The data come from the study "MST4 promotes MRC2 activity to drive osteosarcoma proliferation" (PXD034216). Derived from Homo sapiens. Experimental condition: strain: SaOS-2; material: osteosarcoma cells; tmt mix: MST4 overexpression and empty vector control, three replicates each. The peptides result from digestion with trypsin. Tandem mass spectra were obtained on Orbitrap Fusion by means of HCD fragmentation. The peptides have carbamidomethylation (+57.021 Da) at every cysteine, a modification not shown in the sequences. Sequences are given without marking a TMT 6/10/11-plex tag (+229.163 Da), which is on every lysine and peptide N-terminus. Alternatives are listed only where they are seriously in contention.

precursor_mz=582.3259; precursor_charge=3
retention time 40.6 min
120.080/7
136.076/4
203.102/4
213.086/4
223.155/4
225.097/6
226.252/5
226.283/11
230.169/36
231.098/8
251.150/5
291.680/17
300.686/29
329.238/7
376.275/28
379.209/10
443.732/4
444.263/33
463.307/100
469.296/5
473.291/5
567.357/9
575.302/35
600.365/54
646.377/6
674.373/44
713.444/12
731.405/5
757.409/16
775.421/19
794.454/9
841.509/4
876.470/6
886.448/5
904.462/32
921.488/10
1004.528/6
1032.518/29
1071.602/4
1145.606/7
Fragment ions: 376.275 -> y1 +K | 463.307 -> y2 +S | 600.365 -> y3 +H | 300.686 -> y3^2 | 713.444 -> y4 +L | 841.509 -> y5 +Q | 1071.602 -> y7 +TE | 329.238 -> b1 +V | 444.263 -> b2 +D | 575.302 -> b3 +M | 674.373 -> b4 +V | 775.421 -> b5 +T | 904.462 -> b6 +E | 1032.518 -> b7 +Q | 1145.606 -> b8 +L | 223.155 -> y2-H2O^2 | 291.680 -> y3-H2O^2 | 757.409 -> b5-H2O | 886.448 -> b6-H2O | 646.377 -> a4 | 876.470 -> a6 | 1004.528 -> a7 | 203.102 -> internal TE-CO | 213.086 -> internal TE-H2O | 225.097 -> internal HS | 231.098 -> internal TE | 251.150 -> internal LH | 379.209 -> internal QLH | 230.169 -> tag ion
Interpretation: VDMVTEQLHSK - 0.99
Modified residues: only the fixed ones | Molecular formula: C70[13C]8H131N17[15N]2O23S | Mass error: -2.1 ppm | Intensity explained: 88% | Bonds covered: 10 of 10 | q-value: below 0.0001 | Protein match: Dystonin (DST, Q03001) | Protein's organism: Homo sapiens